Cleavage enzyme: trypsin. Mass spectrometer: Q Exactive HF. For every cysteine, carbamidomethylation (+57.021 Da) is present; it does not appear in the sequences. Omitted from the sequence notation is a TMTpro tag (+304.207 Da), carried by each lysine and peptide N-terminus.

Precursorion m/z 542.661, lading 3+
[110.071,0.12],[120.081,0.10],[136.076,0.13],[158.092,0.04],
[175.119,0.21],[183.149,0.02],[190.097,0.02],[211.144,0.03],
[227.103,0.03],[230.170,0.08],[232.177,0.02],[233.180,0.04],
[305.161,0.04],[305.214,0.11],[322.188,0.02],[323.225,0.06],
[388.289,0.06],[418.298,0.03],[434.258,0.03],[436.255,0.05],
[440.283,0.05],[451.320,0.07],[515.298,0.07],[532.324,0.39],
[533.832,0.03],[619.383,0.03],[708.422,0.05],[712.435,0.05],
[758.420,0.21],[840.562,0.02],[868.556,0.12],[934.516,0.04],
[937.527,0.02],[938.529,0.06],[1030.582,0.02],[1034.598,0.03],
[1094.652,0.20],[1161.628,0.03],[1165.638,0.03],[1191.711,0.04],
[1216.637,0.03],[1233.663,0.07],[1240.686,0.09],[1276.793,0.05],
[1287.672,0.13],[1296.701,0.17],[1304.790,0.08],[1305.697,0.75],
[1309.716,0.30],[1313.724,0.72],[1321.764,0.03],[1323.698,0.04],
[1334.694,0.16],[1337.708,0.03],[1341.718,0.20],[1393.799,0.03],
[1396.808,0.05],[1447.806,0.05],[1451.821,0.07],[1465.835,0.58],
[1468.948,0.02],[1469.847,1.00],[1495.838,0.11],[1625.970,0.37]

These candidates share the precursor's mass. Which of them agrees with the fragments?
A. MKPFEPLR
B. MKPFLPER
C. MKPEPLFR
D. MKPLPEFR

Which one? C, MKPEPLFR. Series b and y, matched ions: 4 for A, 4 for B, 9 for C and 6 for D.

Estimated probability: 99%
Fragment matches: 120.081 [imm(F)], 158.092 [y1-NH3], 175.119 [y1], 305.161 [y2-NH3], 305.214 [intact tag], 322.188 [y2], 436.255 [b1], 515.298 [y4-NH3], 532.324 [y4], 758.420 [y6], 840.562 [a2], 868.556 [b2], 1094.652 [b4], 1191.711 [b5], 1276.793 [a6], 1304.790 [b6], 1625.970 [p]